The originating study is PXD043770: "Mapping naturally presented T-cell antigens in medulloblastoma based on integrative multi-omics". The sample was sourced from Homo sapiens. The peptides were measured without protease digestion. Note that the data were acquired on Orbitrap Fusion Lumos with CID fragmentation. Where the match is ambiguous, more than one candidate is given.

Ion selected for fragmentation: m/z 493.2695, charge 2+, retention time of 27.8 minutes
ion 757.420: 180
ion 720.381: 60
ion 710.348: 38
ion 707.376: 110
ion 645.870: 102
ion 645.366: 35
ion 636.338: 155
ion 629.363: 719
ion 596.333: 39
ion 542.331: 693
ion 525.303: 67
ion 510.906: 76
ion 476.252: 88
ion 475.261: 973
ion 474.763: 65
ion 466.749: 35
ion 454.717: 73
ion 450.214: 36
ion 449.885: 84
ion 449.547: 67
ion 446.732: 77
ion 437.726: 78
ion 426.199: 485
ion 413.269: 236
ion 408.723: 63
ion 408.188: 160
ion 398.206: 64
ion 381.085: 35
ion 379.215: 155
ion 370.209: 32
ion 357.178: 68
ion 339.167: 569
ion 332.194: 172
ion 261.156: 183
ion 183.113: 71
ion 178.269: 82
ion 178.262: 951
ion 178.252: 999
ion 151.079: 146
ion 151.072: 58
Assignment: EVQSPIQVS-(-0.98)
Confidence: 99%
Mods: amidation on the C-terminus
Chemical formula: C42H72N12O15
Error: +0.4 ppm
Share of listed intensity explained: 37%
Bond coverage: 4 of 8
Species: Homo sapiens
Order not fixed by the main ion series: E1-V2, P5-I6, Q7-S9
Matched peaks:
332.194 → y3+
542.331 → y5+
629.363 → y6+
757.420 → y7+
357.178 → b3+
525.303 → y5-NH3+
339.167 → b3-H2O+
426.199 → b4-H2O+
636.338 → b6-H2O+